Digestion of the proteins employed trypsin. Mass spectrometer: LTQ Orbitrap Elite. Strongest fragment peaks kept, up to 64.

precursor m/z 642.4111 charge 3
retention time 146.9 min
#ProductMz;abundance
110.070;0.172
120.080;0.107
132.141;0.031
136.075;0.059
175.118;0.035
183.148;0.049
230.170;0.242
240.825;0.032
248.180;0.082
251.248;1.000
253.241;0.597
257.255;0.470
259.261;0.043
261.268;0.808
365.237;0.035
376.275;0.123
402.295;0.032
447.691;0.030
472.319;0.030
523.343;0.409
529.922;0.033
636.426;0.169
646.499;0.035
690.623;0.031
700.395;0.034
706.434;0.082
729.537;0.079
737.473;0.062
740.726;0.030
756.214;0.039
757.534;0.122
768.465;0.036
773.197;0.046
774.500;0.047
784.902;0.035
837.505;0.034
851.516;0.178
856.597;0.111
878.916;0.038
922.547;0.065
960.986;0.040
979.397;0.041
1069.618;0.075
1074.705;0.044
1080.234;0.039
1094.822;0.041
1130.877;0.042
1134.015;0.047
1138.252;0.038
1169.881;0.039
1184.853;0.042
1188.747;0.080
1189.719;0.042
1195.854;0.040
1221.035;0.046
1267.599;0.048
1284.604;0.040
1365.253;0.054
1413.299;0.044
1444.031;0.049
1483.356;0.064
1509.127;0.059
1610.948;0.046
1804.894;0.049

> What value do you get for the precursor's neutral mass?
M = (m/z − 1.00728) × 3 = 1924.211 Da.

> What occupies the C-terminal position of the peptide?
Residue: lysine (K).

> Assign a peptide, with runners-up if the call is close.
[TMT6plex]-K[TMT6plex]GIVFANTLFK[TMT6plex], confident

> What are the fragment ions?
{"y1": 376.275, "y2": 523.343, "y3": 636.426, "y4": 737.473, "y5": 851.516, "y6": 922.547, "y7": 1069.618, "b3": 757.534, "b4": 856.597, "b6": 1074.705, "b7": 1188.747, "a3": 729.537, "F immonium": 120.080, "whole tag": 230.170}

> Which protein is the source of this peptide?
Cilia- and flagella-associated protein 52 (MGAL_10B001366, A0A8B6F1U6), residues 551 to 561 (not unique: other genes encoding it, 1).

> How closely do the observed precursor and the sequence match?
Theoretical m/z = 642.4112, thus error = -0.2 ppm.